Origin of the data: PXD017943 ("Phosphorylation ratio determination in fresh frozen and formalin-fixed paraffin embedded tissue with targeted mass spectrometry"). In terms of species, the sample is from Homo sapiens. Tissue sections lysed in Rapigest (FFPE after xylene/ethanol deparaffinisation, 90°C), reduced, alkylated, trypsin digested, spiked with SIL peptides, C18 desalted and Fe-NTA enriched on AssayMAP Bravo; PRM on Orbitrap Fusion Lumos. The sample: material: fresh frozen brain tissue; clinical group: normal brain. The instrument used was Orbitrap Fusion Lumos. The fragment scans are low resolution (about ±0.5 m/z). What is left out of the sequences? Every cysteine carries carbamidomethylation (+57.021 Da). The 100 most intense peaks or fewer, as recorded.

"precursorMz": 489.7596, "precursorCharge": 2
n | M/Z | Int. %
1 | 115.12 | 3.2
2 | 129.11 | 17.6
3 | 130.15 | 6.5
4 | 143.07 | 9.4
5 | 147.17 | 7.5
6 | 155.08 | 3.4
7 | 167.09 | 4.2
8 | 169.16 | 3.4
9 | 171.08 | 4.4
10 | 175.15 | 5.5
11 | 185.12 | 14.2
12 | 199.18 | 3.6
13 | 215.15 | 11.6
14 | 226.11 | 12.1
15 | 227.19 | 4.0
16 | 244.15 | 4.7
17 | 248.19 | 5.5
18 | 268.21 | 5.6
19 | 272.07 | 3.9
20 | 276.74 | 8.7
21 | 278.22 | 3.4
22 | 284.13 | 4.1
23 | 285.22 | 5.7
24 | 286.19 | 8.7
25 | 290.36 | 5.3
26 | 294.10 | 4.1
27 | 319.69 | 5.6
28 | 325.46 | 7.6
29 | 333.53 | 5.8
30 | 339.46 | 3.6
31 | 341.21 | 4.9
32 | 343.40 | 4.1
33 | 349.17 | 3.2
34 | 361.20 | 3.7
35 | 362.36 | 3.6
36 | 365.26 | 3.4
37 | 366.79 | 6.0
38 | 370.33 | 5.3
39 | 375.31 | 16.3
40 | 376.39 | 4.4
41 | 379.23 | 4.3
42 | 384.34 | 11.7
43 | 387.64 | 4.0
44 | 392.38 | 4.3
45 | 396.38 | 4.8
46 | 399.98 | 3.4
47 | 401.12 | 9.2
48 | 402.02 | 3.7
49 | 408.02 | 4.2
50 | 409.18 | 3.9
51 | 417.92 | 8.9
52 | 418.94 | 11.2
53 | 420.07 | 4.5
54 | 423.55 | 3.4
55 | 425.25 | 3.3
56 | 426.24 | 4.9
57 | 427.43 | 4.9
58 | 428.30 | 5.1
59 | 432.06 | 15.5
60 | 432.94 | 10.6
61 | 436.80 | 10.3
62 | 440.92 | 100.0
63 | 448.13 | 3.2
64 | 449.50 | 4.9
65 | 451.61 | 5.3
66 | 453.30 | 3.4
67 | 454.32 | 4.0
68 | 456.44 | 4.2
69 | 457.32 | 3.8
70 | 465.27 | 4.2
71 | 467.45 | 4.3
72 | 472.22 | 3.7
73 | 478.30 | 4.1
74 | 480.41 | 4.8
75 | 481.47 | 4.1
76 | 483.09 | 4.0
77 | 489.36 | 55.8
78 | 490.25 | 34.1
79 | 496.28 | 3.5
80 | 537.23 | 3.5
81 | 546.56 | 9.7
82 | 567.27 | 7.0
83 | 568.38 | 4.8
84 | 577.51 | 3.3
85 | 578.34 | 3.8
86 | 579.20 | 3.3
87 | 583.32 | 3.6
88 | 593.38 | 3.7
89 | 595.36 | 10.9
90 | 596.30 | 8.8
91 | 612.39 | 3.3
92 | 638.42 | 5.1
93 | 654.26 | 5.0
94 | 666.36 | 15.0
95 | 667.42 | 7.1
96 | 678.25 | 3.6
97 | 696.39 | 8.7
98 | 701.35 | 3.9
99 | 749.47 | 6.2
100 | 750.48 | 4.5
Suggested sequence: not identified
Precursor neutral mass: 977.505 Da